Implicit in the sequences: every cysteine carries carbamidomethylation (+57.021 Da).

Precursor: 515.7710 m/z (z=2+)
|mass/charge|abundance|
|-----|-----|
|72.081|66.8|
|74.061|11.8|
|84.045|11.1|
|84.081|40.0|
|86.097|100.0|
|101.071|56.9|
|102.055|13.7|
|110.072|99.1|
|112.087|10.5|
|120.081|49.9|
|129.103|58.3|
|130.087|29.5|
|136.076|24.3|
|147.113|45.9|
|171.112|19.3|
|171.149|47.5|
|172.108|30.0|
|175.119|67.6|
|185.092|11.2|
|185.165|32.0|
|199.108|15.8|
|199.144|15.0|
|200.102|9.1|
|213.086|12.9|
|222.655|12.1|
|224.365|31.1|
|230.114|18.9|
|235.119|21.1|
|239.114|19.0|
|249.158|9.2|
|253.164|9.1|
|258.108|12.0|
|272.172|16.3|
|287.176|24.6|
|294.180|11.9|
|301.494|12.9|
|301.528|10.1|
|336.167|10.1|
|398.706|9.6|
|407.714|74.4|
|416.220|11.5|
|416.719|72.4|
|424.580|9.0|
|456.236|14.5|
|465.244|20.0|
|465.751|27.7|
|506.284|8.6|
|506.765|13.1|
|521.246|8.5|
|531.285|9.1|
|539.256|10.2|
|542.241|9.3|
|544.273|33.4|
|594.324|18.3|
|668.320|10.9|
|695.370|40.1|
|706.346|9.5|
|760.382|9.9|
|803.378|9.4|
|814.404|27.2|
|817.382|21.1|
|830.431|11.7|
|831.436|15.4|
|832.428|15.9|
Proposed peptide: TPHTVNSFK
Certainty: almost certain, 99%
Modifications: none
Chemical formula: C46H71N13O14
Intensity explained: 45%
Backbone bonds with an ion: 6 of 8
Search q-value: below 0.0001
Protein: Peptidylprolyl isomerase (OGH68_06200, A0ABY6I294)
Protein positions: 113-121
Protein's organism: Streptomyces peucetius
Residues whose order the peaks leave open: V5-S7
Peaks accounted for: [(110.072, "immonium H"), (407.714, "y7-H2O++"), (416.719, "y7++"), (72.081, "immonium V"), (129.103, "y1-H2O"), (120.081, "immonium F"), (147.113, "y1"), (695.370, "y6"), (84.081, "immonium K-NH3"), (130.087, "y1-NH3"), (465.244, "y8++"), (171.112, "a2"), (594.324, "y5"), (832.428, "y7"), (199.108, "b2"), (456.236, "y8-H2O++"), (506.765, "parent-H2O++"), (294.180, "y2"), (74.061, "a1"), (336.167, "b3")]

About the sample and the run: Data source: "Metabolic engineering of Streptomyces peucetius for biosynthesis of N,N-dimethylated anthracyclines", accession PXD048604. The sample was obtained from Streptomyces peucetius subsp. caesius. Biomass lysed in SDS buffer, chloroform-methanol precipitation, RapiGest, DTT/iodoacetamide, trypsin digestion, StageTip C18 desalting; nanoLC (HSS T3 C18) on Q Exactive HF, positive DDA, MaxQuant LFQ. Digestion protease: trypsin. Setup: Q Exactive HF, HCD.